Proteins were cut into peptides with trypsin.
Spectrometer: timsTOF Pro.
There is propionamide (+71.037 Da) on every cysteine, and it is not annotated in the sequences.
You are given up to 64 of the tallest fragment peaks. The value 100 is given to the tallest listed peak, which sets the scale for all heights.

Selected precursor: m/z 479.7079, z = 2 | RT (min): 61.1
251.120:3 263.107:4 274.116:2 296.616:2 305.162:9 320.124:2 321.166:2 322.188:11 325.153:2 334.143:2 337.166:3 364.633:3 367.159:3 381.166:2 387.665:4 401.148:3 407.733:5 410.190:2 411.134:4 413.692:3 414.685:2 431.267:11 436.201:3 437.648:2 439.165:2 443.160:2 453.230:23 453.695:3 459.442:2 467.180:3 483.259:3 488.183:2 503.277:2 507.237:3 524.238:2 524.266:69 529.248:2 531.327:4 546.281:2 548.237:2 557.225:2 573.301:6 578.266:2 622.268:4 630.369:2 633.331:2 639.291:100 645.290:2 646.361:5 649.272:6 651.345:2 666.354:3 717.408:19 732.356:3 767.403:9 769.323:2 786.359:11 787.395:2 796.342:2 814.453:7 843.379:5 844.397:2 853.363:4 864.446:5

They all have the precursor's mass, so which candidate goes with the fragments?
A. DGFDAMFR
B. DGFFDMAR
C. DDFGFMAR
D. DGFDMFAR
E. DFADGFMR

The answer is A, DGFDAMFR.

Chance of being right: 99%
Assigned peaks: 305.162 y2-NH3 | 320.124 b3 | 322.188 y2 | 436.201 y3-NH3 | 453.230 y3 | 488.183 b5-H2O | 507.237 y4-NH3 | 524.266 y4 | 622.268 y5-NH3 | 639.291 y5 | 786.359 y6 | 843.379 y7